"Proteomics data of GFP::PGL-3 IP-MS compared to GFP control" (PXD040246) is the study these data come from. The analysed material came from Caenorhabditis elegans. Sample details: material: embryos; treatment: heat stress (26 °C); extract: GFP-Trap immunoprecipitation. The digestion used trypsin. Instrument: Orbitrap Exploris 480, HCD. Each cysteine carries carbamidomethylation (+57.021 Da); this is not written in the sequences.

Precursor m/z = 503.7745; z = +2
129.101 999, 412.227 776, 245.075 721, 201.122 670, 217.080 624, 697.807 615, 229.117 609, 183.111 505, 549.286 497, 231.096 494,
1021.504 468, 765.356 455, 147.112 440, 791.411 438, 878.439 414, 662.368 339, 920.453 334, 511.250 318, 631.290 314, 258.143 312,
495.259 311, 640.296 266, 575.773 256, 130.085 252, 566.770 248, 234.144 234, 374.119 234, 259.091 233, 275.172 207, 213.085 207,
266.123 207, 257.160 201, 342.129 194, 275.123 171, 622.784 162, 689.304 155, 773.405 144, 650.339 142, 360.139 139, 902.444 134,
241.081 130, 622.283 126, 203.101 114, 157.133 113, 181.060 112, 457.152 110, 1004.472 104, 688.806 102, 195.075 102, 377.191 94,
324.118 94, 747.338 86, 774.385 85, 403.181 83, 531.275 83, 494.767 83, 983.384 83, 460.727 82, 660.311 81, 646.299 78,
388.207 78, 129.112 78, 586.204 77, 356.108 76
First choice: KLDSSEISK
Confidence: 99%
PTMs: none
Chemical formula: C42H75N11O17
Theoretical neutral mass: 1005.5342 Da
Error: +0.2 ppm
Species: Caenorhabditis elegans
Order not fixed by the main ion series: none
Fragment matches: 129.101 = y1-H2O, 130.085 = y1-NH3, 147.112 = y1, 234.144 = y2, 494.767 = p-H2O++, 495.259 = p-NH3++, 531.275 = b5, 650.339 = y6, 660.311 = b6, 747.338 = y7-H2O, 765.356 = y7, 773.405 = b7, 878.439 = y8